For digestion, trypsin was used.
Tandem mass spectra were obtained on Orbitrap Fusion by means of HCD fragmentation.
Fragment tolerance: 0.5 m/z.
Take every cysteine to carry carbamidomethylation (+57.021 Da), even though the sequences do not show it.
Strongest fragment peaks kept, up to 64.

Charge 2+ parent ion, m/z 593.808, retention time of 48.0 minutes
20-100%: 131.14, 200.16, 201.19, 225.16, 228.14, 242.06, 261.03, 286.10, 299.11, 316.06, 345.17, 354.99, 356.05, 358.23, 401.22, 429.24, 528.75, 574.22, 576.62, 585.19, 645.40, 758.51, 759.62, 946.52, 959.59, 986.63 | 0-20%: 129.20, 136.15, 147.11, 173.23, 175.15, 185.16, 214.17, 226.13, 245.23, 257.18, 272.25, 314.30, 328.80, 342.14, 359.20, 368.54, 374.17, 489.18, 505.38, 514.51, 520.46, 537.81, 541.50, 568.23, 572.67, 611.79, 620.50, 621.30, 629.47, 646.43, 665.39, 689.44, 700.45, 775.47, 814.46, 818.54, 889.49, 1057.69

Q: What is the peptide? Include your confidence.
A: AEDILANDGIR
Reliability: firm

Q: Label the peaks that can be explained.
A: 173.23 (a2+), 175.15 (y1+), 201.19 (b2+), 316.06 (b3+), 345.17 (y3+), 401.22 (a4+), 429.24 (b4+), 574.22 (y5+), 585.19 (precursor-H2O++), 645.40 (y6+), 646.43 (y6+ M+1), 758.51 (y7+), 759.62 (y7+ M+1), 986.63 (y9+)

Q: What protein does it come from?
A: Hsp70 family protein (KEC54_01130, A0AAX3WI03), residues 203 to 213 (other genes whose proteins hold it: 2).